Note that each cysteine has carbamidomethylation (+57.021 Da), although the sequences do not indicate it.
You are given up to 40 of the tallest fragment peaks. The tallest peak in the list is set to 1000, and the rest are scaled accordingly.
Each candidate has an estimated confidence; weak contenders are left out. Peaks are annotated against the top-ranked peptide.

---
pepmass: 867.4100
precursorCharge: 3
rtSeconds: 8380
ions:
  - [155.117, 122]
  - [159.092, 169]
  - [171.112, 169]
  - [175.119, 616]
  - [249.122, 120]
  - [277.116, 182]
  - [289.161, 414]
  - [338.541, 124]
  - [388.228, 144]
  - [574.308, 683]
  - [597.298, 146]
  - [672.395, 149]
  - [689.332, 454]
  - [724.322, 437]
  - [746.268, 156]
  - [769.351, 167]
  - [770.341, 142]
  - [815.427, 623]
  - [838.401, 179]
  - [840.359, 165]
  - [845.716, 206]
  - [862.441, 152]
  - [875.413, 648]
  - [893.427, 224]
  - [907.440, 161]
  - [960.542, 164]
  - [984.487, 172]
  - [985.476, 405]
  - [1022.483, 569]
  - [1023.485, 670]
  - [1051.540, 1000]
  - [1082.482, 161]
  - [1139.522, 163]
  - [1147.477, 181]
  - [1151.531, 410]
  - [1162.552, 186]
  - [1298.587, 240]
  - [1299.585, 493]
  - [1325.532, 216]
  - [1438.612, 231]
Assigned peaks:
| m/z | ion |
|---|---|
| 159.092 | immonium W |
| 175.119 | y1 |
| 289.161 | y3 |
| 388.228 | y4 |
| 574.308 | y5 |
| 689.332 | y6 |
| 875.413 | y7 |
| 1022.483 | y8 |
| 1023.485 | y8 isotope |
| 1151.531 | y9 |
| 1298.587 | y10 |
What it could be:
  (+43.01)-VKEFGIDPQNMFEFWDWVGGR, probable
Modifications: carbamylation on the N-terminus; Molecular formula: C121H166N30O33S; Mass error: +4.9 ppm; Protein match: Glucose-6-phosphate isomerase (GPI, P06744); Protein's organism: Homo sapiens; Measured neutral mass: 2599.208 Da; Stretches of unproven order: V1-M11

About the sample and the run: Biological source: Homo sapiens. Sample conditions: material: monocyte culture supernatant (secretome); method: SDS-PAGE in-gel digest, nanoLC-MS/MS Q Exactive HCD, label-free. Peptides were generated by digestion with trypsin. Fragmentation type: HCD.